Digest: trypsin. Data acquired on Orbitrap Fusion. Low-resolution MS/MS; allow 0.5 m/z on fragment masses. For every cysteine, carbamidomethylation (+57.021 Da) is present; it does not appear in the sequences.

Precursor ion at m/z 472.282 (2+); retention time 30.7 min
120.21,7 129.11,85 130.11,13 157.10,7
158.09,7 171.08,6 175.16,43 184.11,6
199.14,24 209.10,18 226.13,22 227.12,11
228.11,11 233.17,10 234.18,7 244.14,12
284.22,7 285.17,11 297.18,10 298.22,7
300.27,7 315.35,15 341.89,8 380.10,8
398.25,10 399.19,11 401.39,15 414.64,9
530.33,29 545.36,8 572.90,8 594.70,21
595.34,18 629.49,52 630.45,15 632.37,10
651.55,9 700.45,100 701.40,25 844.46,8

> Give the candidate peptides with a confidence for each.
DKAVELLR
Conf.: 0.99

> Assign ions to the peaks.
175.16 is y1, 401.39 is y3, 530.33 is y4, 629.49 is y5, 700.45 is y6, 244.14 is b2, 157.10 is y1-H2O, 341.89 is y6-H2O^2, 226.13 is b2-H2O, 297.18 is b3-H2O, 315.35 is b3 or y5^2, 630.45 is y5 iso1, 701.40 is y6 iso1

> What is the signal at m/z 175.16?
m/z 175.16 represents y1, namely the last residue (R), charge 1+.

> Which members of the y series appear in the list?
y1, y3, y4, y5 and y6.